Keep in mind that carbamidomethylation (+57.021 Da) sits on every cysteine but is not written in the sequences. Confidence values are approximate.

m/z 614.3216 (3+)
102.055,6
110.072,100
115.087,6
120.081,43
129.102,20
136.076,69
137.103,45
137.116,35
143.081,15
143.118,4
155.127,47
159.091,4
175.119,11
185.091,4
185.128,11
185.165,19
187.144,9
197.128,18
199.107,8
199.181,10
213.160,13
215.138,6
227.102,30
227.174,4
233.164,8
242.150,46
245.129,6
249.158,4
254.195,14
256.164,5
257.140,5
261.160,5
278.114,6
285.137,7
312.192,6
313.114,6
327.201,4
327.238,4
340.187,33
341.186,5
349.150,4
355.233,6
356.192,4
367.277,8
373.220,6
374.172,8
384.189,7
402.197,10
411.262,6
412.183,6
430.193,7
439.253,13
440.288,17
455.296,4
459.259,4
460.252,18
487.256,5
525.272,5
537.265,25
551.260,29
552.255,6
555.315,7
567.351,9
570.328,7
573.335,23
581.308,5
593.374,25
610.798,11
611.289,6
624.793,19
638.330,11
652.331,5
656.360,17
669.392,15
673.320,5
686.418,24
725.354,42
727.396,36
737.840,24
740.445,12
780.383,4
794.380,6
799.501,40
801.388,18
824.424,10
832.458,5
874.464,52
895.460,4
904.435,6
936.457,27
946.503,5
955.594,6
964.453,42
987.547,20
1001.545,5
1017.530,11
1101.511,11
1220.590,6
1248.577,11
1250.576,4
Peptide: KAAALDVYNAVSTSFQR
Reliability: 99%
Chemical formula: C81H129N23O26
Calculated monoisotopic mass: 1839.9479 Da
Precursor error: -2.7 ppm
Matched intensity: 16%
Bonds covered: 9 of 16
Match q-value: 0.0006
Protein: ATPase family AAA domain-containing protein 5 (ATAD5, Q96QE3)
Location: 853-869
Protein's organism: Homo sapiens
Precursor neutral mass: 1839.943 Da
Fragment annotation: 120.081 [imm. F] | 136.076 [imm. Y] | 175.119 [y1] | 455.296 [b5] | 570.328 [b6] | 638.330 [y5] | 669.392 [b7] | 725.354 [y6] | 824.424 [y7] | 832.458 [b8] | 895.460 [y8] | 946.503 [b9] | 1017.530 [b10]

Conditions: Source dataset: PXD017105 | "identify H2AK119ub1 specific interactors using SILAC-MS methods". Species: Homo sapiens. Conditions of this sample: strain: HEK293T; material: nuclear extract pull-down; extract: mononucleosome pull-down, in-gel digest; bait: H2AK119ub1 mononucleosome and unmodified H2A mononucleosome mixed. Protease: trypsin. Fragmentation was carried out by HCD, with Q Exactive as the instrument.